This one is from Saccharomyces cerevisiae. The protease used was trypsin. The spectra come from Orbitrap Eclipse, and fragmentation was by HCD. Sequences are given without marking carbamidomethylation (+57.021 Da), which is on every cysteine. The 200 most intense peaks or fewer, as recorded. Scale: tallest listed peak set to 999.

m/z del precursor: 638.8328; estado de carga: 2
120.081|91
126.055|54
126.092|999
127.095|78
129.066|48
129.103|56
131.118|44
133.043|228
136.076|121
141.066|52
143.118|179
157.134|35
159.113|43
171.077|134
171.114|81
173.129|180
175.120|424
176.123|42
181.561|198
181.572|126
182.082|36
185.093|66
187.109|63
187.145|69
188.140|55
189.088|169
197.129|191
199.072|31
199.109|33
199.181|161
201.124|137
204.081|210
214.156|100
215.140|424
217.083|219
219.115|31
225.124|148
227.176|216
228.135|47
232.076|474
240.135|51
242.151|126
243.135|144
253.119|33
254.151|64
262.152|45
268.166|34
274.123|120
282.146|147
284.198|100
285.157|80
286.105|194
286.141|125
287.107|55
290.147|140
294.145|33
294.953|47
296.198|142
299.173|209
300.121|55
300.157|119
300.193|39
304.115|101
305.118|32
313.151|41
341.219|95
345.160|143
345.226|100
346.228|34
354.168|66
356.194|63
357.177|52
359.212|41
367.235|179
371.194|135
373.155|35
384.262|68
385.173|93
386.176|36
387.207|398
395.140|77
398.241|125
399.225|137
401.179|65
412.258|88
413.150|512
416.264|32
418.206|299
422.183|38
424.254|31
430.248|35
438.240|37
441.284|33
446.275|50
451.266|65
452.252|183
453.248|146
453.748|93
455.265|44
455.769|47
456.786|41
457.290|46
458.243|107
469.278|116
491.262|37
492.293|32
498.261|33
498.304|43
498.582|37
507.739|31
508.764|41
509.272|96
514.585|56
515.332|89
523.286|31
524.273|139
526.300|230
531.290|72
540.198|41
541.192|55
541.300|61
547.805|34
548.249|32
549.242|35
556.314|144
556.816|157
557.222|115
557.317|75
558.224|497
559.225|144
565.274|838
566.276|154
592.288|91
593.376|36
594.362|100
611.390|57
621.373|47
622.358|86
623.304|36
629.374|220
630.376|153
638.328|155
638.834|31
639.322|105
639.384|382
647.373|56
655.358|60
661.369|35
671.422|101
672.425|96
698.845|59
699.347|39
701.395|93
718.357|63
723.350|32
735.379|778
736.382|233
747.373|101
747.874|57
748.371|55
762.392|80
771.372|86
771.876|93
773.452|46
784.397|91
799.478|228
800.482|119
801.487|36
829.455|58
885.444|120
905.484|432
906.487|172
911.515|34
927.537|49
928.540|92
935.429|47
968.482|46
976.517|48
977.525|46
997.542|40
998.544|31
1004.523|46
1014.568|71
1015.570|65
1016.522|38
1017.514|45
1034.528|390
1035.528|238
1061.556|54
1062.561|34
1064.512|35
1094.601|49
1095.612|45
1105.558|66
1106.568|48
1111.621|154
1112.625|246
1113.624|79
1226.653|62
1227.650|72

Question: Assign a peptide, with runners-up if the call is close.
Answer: ELEK[+42.0106]K[+42.0106]FQDR
Assignment confidence: probable, 90%

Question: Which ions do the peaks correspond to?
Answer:
175.120,y(1)
290.147,y(2)
418.206,y(3)
565.274,y(4)
735.379,y(5)
905.484,y(6)
453.248,y(6)++
1034.528,y(7)
243.135,b(2)
401.179,y(3)-NH3
548.249,y(4)-NH3
718.357,y(5)-NH3
1016.522,y(7)-H2O
508.764,y(7)-H2O++
225.124,b(2)-H2O
354.168,b(3)-H2O
524.273,b(4)-H2O
215.140,a(2)
638.834,precursor++
120.081,immonium F
126.092,immonium K(ac)-NH3
143.118,immonium K(ac)
127.095,immonium K(ac)-NH3 isotope
176.123,y(1) isotope
453.748,y(6)++ isotope
566.276,y(4) isotope
736.382,y(5) isotope
906.487,y(6) isotope
1035.528,y(7) isotope